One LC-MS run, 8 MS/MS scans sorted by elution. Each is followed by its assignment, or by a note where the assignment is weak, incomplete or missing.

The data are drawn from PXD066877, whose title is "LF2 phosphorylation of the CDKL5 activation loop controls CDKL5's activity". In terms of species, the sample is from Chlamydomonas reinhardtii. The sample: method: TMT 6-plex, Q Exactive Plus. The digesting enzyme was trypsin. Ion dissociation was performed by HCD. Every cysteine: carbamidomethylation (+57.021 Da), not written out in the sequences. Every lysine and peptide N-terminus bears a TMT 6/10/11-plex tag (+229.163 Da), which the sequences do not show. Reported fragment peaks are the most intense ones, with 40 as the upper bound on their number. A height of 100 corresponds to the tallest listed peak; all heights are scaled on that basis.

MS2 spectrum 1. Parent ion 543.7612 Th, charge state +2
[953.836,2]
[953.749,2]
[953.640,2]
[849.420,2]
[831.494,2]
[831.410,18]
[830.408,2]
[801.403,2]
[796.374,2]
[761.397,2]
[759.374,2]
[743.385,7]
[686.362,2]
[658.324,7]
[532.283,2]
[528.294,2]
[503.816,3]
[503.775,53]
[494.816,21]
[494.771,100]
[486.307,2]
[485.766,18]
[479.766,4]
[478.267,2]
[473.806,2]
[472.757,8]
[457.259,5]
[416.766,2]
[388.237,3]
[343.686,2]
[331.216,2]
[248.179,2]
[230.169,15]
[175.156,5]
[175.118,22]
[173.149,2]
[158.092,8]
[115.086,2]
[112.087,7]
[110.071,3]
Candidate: TGS(ph)ATGGAR
Confidence in the match: 99%
Bonds covered: 4 of 8 | From protein: Uncharacterized protein (CHLRE_01g046250v5, A0A2K3E7S9) | Position in protein: 305-313 | Observed mass: 1085.508 Da | Order taken from the database: A4-A8
Ions assigned:
175.12	y1+
532.28	y6+
331.22	b1+
388.24	b2+
158.09	y1-NH3+
658.32	y8-H3PO4+
457.26	b3-H3PO4+
528.29	b4-H3PO4+
686.36	b6-H3PO4+
743.39	b7-H3PO4+
494.77	precursor-H3PO4++
112.09	R-NH3 immonium
230.17	intact tag

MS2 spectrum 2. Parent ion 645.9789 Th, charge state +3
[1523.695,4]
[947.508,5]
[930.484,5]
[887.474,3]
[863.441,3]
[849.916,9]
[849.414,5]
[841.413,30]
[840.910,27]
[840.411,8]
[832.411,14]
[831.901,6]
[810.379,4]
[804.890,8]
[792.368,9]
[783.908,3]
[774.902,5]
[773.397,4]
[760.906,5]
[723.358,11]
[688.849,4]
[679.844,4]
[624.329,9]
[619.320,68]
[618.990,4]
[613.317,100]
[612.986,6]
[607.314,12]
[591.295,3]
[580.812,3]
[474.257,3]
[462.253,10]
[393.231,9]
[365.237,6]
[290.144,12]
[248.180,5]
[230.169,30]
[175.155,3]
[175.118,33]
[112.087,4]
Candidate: YS(ph)ESGGVGGGKEDR
Confidence in the match: 95%
Bonds covered: 7 of 13 | From protein: Uncharacterized protein (CHLRE_03g161550v5, A8IFZ1) | Position in protein: 827-840 | Observed mass: 1934.915 Da | Order taken from the database: G5-V7, G8-E12
Ions assigned:
175.12	y1+
290.14	y2+
947.51	y7+
474.26	y7++
580.81	y10++
624.33	y11++
688.85	y12++
393.23	b1+
930.48	y7-NH3+
679.84	y12-H2O++
723.36	y13-H3PO4++
462.25	b2-H3PO4+
591.30	b3-H3PO4+
792.37	b6-H3PO4+
774.90	b12-H3PO4++
832.41	b13-H3PO4++
365.24	a1+
613.32	precursor-H3PO4+++
112.09	R-NH3 immonium
230.17	intact tag

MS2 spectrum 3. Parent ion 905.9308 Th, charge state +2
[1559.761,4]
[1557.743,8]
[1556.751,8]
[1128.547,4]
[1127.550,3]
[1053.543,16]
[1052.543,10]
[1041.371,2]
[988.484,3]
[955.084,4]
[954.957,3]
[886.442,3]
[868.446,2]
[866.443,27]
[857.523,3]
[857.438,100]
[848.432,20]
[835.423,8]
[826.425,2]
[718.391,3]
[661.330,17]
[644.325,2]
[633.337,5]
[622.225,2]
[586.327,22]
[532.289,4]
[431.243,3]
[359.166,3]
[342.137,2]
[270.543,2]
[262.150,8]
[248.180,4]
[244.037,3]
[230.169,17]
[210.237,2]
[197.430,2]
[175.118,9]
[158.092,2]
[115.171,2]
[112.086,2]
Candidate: SGGTEPGATAS(ph)PLNSR
Confidence in the match: 80%
Alternative assignments: SGGTEPGAT(ph)ASPLNSR, probability 10%
Too few site-determining ions to place the modification firmly.
From protein: Uncharacterized protein (CHLRE_10g440550v5, A0A2K3DAH4) | Position in protein: 1600-1615 | Observed mass: 1809.847 Da
Ions assigned for the first candidate:
175.12	y1+
262.15	y2+
586.33	y5+
431.24	b3+
532.29	b4+
661.33	b5+
886.44	b8+
158.09	y1-NH3+
359.17	y3-NH3+
1052.54	y11-H3PO4+
1127.55	b11-H3PO4+
633.34	a5+
112.09	R-NH3 immonium
230.17	intact tag
1128.55	b11-H3PO4+ 13C

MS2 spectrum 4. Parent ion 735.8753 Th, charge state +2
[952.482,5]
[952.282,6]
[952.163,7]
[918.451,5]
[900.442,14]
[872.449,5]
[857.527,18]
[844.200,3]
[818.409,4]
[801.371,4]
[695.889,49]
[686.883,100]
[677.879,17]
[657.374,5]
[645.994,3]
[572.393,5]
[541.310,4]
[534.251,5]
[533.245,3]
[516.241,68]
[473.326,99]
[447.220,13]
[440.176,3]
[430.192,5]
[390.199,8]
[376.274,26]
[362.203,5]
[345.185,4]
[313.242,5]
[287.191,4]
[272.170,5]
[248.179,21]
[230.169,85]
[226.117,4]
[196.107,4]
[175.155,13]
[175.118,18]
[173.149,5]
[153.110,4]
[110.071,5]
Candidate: CGS(ph)PSTVPK
Confidence in the match: 95%
Bonds covered: 6 of 8 | From protein: Tubulin tyrosine ligase (CHLRE_03g145447v5, A0A2K3DVB9) | Position in protein: 114-122 | Observed mass: 1469.736 Da | Order taken from the database: P4-T6
Ions assigned:
376.27	y1+
473.33	y2+
572.39	y3+
857.53	y6+
390.20	b1+
447.22	b2+
516.24	b3-H3PO4+
801.37	b6-H3PO4+
900.44	b7-H3PO4+
362.20	a1+
686.88	precursor-H3PO4++
230.17	intact tag

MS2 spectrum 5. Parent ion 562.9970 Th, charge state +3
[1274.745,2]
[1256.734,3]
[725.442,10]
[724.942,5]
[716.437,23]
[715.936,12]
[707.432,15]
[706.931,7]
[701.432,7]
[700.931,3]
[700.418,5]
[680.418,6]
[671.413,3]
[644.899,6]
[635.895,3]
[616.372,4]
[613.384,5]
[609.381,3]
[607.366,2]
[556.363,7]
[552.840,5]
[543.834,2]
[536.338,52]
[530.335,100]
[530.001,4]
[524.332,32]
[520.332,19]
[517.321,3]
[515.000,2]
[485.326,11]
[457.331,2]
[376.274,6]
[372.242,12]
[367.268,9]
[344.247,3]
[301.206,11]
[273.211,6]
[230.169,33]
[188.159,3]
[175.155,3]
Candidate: AALAGSSS(ph)KK
Confidence in the match: 55%
Alternative assignments: AALAGSS(ph)SKK, probability 40%
Too few site-determining ions to place the modification firmly.
From protein: Uncharacterized protein (CHLRE_16g679700v5, A0A2K3CV68) | Position in protein: 77-86 | Observed mass: 1685.969 Da
Ions assigned for the first candidate:
376.27	y1+
367.27	y2++
301.21	b1+
372.24	b2+
485.33	b3+
556.36	b4+
613.38	b5+
700.42	b6+
517.32	y6-H3PO4++
552.84	y7-H3PO4++
609.38	y8-H3PO4++
644.90	y9-H3PO4++
607.37	b9-H3PO4++
273.21	a1+
344.25	a2+
457.33	a3+
530.34	precursor-H3PO4+++
230.17	intact tag

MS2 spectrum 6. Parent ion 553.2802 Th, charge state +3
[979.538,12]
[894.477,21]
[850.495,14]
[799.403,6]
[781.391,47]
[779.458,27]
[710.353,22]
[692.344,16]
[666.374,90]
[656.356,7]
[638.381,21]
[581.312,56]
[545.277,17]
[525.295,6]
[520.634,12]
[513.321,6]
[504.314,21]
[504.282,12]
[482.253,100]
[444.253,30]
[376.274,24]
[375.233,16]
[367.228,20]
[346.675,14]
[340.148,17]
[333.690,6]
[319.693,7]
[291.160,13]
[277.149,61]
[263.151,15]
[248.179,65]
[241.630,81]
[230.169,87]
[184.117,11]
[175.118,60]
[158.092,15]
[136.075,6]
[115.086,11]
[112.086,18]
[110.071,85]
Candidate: HDALLAEHS(ph)SLR
Confidence in the match: 98%
Bonds covered: 9 of 11 | From protein: Uncharacterized protein (CHLRE_12g483800v5, A0A2K3D1M4) | Position in protein: 838-849 | Observed mass: 1656.819 Da | Order taken from the database: H8-S9, S10-L11
Ions assigned:
175.12	y1+
375.23	y3+
340.15	y5++
367.23	b1+
184.12	b1++
482.25	b2+
241.63	b2++
277.15	b3++
666.37	b4+
333.69	b4++
779.46	b5+
850.50	b6+
979.54	b7+
158.09	y1-NH3+
444.25	y4-H3PO4+
581.31	y5-H3PO4+
291.16	y5-H3PO4++
710.35	y6-H3PO4+
781.39	y7-H3PO4+
894.48	y8-H3PO4+
504.28	y9-H3PO4++
525.30	a3+
638.38	a4+
110.07	H immonium
112.09	R-NH3 immonium
230.17	intact tag

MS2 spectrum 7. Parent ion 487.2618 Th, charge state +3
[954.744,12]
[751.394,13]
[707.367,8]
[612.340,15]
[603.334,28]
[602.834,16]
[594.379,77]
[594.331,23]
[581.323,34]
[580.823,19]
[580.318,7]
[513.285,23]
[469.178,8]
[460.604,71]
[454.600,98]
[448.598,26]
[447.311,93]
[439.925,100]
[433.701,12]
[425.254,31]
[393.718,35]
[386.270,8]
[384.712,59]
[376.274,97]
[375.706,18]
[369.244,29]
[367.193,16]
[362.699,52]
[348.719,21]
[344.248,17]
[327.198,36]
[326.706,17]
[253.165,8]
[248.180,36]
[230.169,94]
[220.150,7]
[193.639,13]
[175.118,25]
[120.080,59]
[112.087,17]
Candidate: RPTS(ph)DFAK
Confidence in the match: 65%
Alternative assignments: RPT(ph)SDFAK, probability 35%
Too few site-determining ions to place the modification firmly.
Observed mass: 1458.764 Da
Ions assigned for the first candidate:
376.27	y1+
447.31	y2+
594.38	y3+
386.27	b1+
193.64	b1++
433.70	b5++
327.20	b4-H3PO4++
384.71	b5-H3PO4++
454.60	precursor-H3PO4+++
112.09	R-NH3 immonium
120.08	F immonium
230.17	intact tag

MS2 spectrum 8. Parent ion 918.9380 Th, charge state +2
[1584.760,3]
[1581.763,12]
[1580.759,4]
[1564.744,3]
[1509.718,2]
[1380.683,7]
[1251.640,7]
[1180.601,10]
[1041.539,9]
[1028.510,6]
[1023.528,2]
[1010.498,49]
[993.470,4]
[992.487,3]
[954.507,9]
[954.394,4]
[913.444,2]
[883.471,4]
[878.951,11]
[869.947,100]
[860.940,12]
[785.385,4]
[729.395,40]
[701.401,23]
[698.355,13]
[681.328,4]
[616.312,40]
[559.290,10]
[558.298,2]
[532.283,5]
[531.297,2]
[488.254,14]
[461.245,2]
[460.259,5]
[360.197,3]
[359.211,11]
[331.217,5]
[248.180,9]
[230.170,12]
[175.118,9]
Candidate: EEAGLPGASPS(ph)ATNAR
Confidence in the match: 98%
Bonds covered: 12 of 15 | From protein: Fibrocystin-L (CHLRE_07g340450v5, A0A2K3DKH4) | Position in protein: 4423-4438 | Observed mass: 1835.861 Da | Order taken from the database: P6-G7, P10-S11, N14-A15
Ions assigned:
175.12	y1+
360.20	y3+
461.25	y4+
532.28	y5+
954.39	y9+
359.21	b1+
488.25	b2+
559.29	b3+
616.31	b4+
729.40	b5+
883.47	b7+
954.51	b8+
1041.54	b9+
698.36	y7-H3PO4+
785.39	y8-H3PO4+
913.44	y10-H3PO4+
1010.50	y11-H3PO4+
1180.60	y13-H3PO4+
1251.64	y14-H3PO4+
1380.68	y15-H3PO4+
1023.53	b9-H2O+
331.22	a1+
460.26	a2+
531.30	a3+
701.40	a5+
869.95	precursor-H3PO4++
230.17	intact tag